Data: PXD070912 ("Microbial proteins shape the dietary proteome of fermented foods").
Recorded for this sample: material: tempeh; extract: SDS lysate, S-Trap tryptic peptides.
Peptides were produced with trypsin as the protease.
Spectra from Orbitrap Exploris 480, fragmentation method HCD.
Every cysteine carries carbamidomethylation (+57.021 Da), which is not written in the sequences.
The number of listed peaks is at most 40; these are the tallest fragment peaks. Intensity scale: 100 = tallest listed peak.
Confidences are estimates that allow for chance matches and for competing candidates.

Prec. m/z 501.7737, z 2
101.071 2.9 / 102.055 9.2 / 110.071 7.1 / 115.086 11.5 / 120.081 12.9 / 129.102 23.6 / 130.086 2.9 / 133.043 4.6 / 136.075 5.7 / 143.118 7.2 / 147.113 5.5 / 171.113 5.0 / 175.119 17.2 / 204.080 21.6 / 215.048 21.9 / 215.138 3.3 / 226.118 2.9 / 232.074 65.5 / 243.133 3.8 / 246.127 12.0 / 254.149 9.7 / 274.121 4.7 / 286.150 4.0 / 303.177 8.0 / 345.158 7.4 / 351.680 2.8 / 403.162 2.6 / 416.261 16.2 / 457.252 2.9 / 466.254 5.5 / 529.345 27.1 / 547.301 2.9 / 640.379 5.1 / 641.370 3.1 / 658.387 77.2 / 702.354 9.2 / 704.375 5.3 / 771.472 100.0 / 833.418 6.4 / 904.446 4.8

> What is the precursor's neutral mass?
1001.533 Da. Working: subtract the proton mass 1.00728 from the m/z, then multiply by 2.

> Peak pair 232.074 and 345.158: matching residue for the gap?
Measured gap 113.084 versus residue mass 113.084: a match to leucine or isoleucine (L/I).

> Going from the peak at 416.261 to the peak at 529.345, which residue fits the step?
Here the gap is 113.084, a match for leucine or isoleucine (L/I) with its residue mass of 113.084.

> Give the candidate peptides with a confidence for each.
ACIELLQR
Probability correct: 99%
Next best: none

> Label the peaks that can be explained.
101.071,imm Q
102.055,imm E
133.043,imm C(cam)
175.119,y1
204.080,a2
215.138,internal-IE-28
232.074,b2
243.133,internal-IE
246.127,internal-CI-28
274.121,internal-CI
286.150,y2-17
303.177,y2
345.158,b3
403.162,internal-CIE
416.261,y3
457.252,y7-18^2
466.254,y7^2
529.345,y4
640.379,y5-18
658.387,y5
771.472,y6

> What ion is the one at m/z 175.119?
At m/z 175.119 the ion is y1, which denotes the last residue (R), charge 1+.